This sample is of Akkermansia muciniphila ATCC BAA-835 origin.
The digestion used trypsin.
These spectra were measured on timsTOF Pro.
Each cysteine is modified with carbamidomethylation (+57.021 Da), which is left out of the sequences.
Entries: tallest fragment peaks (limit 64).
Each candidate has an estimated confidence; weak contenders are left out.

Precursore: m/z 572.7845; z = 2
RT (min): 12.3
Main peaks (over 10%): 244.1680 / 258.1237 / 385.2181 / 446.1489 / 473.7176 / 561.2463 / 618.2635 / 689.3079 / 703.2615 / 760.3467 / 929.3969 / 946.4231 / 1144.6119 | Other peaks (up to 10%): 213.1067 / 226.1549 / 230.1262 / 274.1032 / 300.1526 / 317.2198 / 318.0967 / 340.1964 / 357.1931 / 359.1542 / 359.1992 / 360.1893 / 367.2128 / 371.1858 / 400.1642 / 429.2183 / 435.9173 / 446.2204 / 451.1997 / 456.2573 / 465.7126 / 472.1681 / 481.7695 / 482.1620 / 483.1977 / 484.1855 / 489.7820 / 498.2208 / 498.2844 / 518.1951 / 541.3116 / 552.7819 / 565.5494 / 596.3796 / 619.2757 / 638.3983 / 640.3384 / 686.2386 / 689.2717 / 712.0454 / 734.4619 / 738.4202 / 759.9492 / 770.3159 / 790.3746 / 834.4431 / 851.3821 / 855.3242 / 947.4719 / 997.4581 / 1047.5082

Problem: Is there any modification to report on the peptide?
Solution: No, none.

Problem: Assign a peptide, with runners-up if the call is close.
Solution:
- VVWAAGDSDPK | high, 99%

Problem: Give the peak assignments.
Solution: y2-18 = 226.15; WA-28 internal = 230.13; y2 = 244.17; WA internal = 258.12; VWA internal = 357.19; y3 = 359.20; b3-18 = 367.21; b3 = 385.22; y4 = 446.22; b4 = 456.26; y9^2+ = 473.72; y5 = 561.25; y6 = 618.26; y7 = 689.31; y8 = 760.35; y9-17 = 929.40; y9 = 946.42

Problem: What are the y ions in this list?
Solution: y2, y3, y4, y5, y6, y7, y8 and y9.

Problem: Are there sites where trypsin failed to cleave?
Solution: None present.

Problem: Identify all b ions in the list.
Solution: b3 and b4.

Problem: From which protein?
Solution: DUF5069 domain-containing protein (Amuc_0504, B2UNX2), residues 155 to 165.